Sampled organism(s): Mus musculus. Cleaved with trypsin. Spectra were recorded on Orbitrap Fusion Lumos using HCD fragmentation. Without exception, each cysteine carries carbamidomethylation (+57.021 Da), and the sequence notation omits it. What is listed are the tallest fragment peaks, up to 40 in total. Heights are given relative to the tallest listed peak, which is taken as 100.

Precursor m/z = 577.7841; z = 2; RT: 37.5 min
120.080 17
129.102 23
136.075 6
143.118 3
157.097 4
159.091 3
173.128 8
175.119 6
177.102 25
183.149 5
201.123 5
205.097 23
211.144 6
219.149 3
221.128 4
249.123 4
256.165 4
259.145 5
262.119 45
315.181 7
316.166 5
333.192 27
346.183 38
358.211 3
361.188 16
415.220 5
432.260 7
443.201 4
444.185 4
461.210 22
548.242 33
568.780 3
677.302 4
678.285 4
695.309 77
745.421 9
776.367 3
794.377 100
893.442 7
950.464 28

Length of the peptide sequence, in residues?
Residues: 11.

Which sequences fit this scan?
GFGVVFSN(+0.98)GNR
Probability: 98%

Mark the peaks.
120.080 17 immonium F
129.102 23 internal-GV-CO
136.075 6 none
143.118 3 none
157.097 4 internal-GV
159.091 3 none
173.128 8 none
175.119 6 y(1)
177.102 25 a(2)
183.149 5 none
201.123 5 none
205.097 23 b(2)
211.144 6 none
219.149 3 none
221.128 4 none
249.123 4 none
256.165 4 internal-GVV
259.145 5 none
262.119 45 b(3)
315.181 7 none
316.166 5 none
333.192 27 a(4)
346.183 38 y(3)
358.211 3 none
361.188 16 b(4)
415.220 5 none
432.260 7 none
443.201 4 y(4)-H2O
444.185 4 y(4)-NH3
461.210 22 y(4)
548.242 33 y(5)
568.780 3 p-H2O^2+
677.302 4 y(6)-H2O
678.285 4 y(6)-NH3
695.309 77 y(6)
745.421 9 none
776.367 3 y(7)-H2O
794.377 100 y(7)
893.442 7 y(8)
950.464 28 y(9)

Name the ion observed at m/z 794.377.
The ion y(7) gives the peak at m/z 794.377; it corresponds to the last 7 residues (VFSNGNR), charge 1+.

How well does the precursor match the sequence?
m/z calculated: 577.7831. Resulting error: +1.8 ppm.

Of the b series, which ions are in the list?
b2, b3 and b4.

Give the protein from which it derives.
Cytochrome P450 2C29 (Cyp2c29, Q64458), residues 109 to 119.